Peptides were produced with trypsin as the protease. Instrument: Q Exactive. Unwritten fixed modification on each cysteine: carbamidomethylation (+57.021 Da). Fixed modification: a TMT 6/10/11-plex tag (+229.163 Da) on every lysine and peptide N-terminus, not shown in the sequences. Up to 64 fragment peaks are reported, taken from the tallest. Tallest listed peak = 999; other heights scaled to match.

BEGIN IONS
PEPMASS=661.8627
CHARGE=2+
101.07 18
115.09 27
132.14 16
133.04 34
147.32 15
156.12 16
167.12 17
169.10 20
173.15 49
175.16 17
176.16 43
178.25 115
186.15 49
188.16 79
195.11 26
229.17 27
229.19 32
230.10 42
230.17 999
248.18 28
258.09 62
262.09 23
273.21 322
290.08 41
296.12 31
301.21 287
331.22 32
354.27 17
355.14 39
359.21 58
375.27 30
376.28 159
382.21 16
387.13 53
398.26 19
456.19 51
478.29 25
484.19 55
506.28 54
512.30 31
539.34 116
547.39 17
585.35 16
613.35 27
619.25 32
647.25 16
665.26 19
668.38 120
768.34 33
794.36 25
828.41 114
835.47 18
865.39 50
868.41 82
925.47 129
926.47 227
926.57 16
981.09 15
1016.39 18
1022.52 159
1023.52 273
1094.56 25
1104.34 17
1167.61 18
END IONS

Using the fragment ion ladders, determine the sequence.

Precursor m/z = 661.8627, charge = 2+, neutral mass = 1321.711 Da.

The y series is read from the C-terminus and starts from water plus a proton (19.018):
y1 376.28: +357.26 = K(+229.16)
y2 539.34: +163.06 = Y
y3 668.38: +129.04 = E
y4 828.41: +160.03 = C(+57.02)
y5 925.47: +97.06 = P
y6 1022.52: +97.05 = P
What is left from the last y ion to MH+: 300.20 = A with the terminal +229.16

b fragments, read from the N-terminus, starting with one proton (1.007):
b1 301.21: +300.20 = A with the terminal +229.16
b2 398.26: +97.05 = P

The matched peptide is APPCEYK, calculated mass 1321.711 Da.

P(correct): 99%
Assignments:
- tag ion, 230.17
- a1, 273.21
- b1, 301.21
- y1, 376.28
- y6, 1022.52
- y5, 925.47
- y3, 668.38
- y2, 539.34
- y4, 828.41
- int PPCE, 484.19
- int PCE, 387.13
- int PPC, 355.14
- immonium C(cam), 133.04
- b2, 398.26